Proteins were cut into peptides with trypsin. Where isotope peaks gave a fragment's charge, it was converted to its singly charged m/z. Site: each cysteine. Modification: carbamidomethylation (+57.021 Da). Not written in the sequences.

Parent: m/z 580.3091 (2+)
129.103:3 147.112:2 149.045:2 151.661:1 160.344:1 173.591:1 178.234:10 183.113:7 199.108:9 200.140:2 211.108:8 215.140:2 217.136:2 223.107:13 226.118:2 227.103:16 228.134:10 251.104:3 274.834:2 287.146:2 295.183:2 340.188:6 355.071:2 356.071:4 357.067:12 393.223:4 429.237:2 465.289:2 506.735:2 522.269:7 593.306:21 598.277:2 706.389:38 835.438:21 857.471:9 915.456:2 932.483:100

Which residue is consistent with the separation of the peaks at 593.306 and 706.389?
Gap 113.083: leucine or isoleucine (L/I), residue mass 113.084.

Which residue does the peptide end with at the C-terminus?
Arginine, symbol R.

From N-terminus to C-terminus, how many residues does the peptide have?
It contains 10 residues.

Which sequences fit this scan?
LNPELAEFAR
Confidence: fairly high
Close rivals: INPELAEFAR (very low)

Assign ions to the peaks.
y3 393.223
y4 522.269
y5 593.306
y6 706.389
y7 835.438
y8 932.483
b2 228.134
y8-NH3 915.456
b2-NH3 211.108
a2 200.140
int(PE-CO) 199.108
int(PE) 227.103
int(PEL) 340.188

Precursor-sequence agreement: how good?
Calculated m/z: 580.3089; error: +0.3 ppm.